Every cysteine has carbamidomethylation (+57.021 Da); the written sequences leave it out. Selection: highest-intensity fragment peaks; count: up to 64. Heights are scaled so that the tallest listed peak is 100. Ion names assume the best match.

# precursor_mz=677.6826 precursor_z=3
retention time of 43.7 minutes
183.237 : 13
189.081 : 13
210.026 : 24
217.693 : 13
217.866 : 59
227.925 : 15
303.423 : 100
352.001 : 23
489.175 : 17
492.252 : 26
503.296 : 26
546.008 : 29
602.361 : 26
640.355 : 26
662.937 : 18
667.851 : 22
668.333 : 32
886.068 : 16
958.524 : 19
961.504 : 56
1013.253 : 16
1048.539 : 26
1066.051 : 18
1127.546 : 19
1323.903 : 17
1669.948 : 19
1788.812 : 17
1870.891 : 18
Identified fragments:
503.296 → y4
602.361 → y5
961.504 → y9
1048.539 → y10
640.355 → b6
492.252 → b10^2+
1127.546 → b12
Peptide call: VRNVGNTGNASGSNTVITNR, high, 90%
Calculated monoisotopic mass: 2030.0253 Da | Precursor mass error: +0.3 ppm | Matched intensity: 28% | Species: Drosophila virilis | Precursor neutral mass: 2030.026 Da | Order taken from the database: V1-N6, T7-A10, S13-T15, I17-R20

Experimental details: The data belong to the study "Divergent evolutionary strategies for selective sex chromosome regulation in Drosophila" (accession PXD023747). The sample was sourced from Drosophila virilis. FLAG pull-down; on-bead trypsin digestion, reduction, alkylation, desalting; Ultimate 3000 nanoLC, 15 cm ReproSil C18-AQ column, 50-min acetonitrile gradient; Q Exactive HF, data-dependent top-10 acquisition, label-free. Recorded for this sample: treatment: FLAG-only control pull-down; extract: anti-FLAG affinity purification, on-bead tryptic digest. The enzyme used for digestion was trypsin. MS2 spectra: HCD, acquired on Q Exactive HF.